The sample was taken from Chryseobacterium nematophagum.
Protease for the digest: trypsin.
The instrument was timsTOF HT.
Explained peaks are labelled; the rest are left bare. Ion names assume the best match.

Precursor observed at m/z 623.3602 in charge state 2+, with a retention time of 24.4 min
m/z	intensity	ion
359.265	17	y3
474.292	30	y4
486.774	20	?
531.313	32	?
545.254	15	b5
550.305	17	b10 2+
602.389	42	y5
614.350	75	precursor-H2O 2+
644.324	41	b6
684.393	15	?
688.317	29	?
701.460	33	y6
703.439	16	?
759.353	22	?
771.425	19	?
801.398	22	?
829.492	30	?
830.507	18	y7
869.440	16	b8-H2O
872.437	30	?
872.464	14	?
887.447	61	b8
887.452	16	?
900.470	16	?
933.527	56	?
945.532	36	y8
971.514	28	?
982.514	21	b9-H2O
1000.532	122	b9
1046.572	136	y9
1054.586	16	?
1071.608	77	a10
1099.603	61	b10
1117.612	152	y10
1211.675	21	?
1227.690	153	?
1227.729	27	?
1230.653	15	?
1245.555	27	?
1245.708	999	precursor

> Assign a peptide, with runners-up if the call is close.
{"KATDEVKDLVK": "99%"}

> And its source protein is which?
Tail-specific protease (D1632_02190, A0A3M7LF46), residues 209 to 219 (not unique: other genes encoding it, 1).

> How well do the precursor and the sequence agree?
The expected m/z is 623.3561, making the error +6.6 ppm.

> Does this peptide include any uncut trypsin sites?
Yes, 2; the enzyme did not cut after K1 and K7.